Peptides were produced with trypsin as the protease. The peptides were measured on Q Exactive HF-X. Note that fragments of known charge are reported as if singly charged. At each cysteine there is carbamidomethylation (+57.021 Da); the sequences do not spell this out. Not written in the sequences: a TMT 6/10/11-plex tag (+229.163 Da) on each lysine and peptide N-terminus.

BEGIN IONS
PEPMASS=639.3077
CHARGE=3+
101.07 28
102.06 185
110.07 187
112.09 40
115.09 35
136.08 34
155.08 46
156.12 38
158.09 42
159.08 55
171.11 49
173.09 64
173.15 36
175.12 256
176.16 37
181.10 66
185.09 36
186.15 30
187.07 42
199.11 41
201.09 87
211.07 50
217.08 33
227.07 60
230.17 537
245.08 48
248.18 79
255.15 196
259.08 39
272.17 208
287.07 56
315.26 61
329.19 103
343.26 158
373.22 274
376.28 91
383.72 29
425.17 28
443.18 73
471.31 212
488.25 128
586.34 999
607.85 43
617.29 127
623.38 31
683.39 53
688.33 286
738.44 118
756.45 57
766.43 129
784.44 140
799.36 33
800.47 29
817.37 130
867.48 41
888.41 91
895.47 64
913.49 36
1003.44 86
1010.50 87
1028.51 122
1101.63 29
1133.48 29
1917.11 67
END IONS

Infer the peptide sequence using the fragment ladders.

The precursor's neutral mass is 1914.901 Da, given m/z 639.3077 and charge 3+.

The y-ion series, read from the C-terminus, with a start of 19.018 (water plus a proton):
y1 175.12: +156.10 = R
y2 272.17: +97.05 = P
y3 373.22: +101.05 = T
y4 488.25: +115.03 = D
y5 617.29: +129.04 = E
y6 688.33: +71.04 = A
y7 817.37: +129.04 = E
y8 888.41: +71.04 = A
y9 1003.44: +115.03 = D
From the final y ion to the full peptide (MH+): 912.47 = an unresolved gap

Take a proton (1.007) as the start and read the b series from the N-terminus:
b1 343.26: +342.25 = L/I with the terminal +229.16
b2 471.31: +128.05 = Q
b3 586.34: +115.03 = D
b4 683.39: +97.05 = P
b5 784.44: +101.05 = T
b6 913.49: +129.05 = E
b7 1028.51: +115.02 = D

The matching peptide is IQDPTEDAEAEDTPR; 1914.901 Da is its calculated mass. Caveat: nothing in these steps tells L from I.

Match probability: 0.99
Matched peaks: immonium Q (101.07), immonium E (102.06), immonium R-NH3 (112.09), y1-NH3 (158.09), int. DA-CO (159.08), int. PT-CO (171.11), int. AE-CO (173.09), y1 (175.12), int. PT-H2O (181.10), int. DA (187.07), int. PT (199.11), int. AE (201.09), int. DT (217.08), int. ED-H2O (227.07), whole tag (230.17), int. ED (245.08), y2-NH3 (255.15), y2 (272.17), a1 (315.26), b1 (343.26), y3 (373.22), int. DPTE (443.18), b2 (471.31), y4 (488.25), b3 (586.34), y5 (617.29), b4 (683.39), y6 (688.33), a5 (756.45), b5-H2O (766.43), b5 (784.44), y7-H2O (799.36), y7 (817.37), y8 (888.41), b6-H2O (895.47), b6 (913.49), y9 (1003.44), b7-H2O (1010.50), b7 (1028.51)